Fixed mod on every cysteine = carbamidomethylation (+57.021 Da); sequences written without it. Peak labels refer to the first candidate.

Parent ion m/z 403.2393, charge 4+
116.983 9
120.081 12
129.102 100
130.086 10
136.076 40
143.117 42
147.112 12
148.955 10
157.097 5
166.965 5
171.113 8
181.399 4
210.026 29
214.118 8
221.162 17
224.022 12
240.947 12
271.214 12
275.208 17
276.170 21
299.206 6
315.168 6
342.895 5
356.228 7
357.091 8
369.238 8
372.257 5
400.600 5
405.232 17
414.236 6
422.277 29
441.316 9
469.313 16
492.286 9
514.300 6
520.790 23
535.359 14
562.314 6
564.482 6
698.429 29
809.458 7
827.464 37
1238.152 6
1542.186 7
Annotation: imm F = 120.081, y1-18 = 129.102, y1-17 = 130.086, imm Y = 136.076, a2 = 143.117, y1 = 147.112, int GV = 157.097, b2 = 171.113, int GGV = 214.118, a3 = 271.214, y2 = 275.208, int FK = 276.170, b3 = 299.206, int TGGV = 315.168, b4 = 356.228, y6-18^2 = 405.232, y6^2 = 414.236, y3 = 422.277, a5 = 441.316, b5 = 469.313, y8^2 = 492.286, y9^2 = 520.790, y4 = 535.359, y10-18^2 = 562.314, y5 = 698.429, y6-18 = 809.458, y6 = 827.464
First choice: AVKGLTGGVEYLFKK, favoured, 80%; GVKALTGGVEYLFKK, outside chance, 20%
Different peptides fit this precursor.
Precursor neutral mass: 1608.928 Da

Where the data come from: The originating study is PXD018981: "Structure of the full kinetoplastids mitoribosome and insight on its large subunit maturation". The study covers Leishmania tarentolae and Trypanosoma cruzi cruzi. Peptides were generated by digestion with trypsin. Tandem mass spectra were obtained on Q Exactive.